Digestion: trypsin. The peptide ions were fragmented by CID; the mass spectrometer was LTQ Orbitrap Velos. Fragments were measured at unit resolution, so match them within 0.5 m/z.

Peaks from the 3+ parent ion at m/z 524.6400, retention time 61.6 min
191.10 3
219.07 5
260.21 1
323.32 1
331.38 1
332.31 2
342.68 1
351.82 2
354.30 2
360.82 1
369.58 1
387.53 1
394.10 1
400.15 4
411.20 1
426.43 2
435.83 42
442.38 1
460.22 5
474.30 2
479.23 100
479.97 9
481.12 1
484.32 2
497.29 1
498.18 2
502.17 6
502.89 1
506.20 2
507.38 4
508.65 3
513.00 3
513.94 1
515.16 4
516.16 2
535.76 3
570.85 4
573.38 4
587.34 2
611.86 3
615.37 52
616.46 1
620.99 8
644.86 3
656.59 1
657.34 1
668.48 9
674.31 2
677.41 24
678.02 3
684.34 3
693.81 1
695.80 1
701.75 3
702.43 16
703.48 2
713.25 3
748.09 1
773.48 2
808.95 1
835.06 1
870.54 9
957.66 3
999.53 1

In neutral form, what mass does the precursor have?
1570.898 Da, calculated as (m/z − 1.00728) × 3.

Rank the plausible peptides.
AFLGLLSPAELEALK
Confidence: secure

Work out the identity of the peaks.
{"191.10": "a2", "219.07": "b2", "400.15": "b8 2+", "435.83": "y8 2+ or b9 2+", "460.22": "y4", "479.23": "y9 2+", "502.17": "b5", "535.76": "y10 2+", "573.38": "y5", "611.86": "y12-H2O 2+", "615.37": "b6", "616.46": "b6 iso1", "620.99": "y12 2+", "668.48": "y13-H2O 2+", "677.41": "y13 2+", "702.43": "y6 or b7", "870.54": "y8 or b9", "957.66": "y9"}

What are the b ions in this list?
b2, b5, b6 and b8.

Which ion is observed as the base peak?
m/z 479.23 is identified as y9 2+, representing the last 9 residues (SPAELEALK), charge 2+.

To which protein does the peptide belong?
Uncharacterized protein (BN1708_010551, A0A0G4KS40), residues 234 to 248 (other genes whose proteins hold it: 5).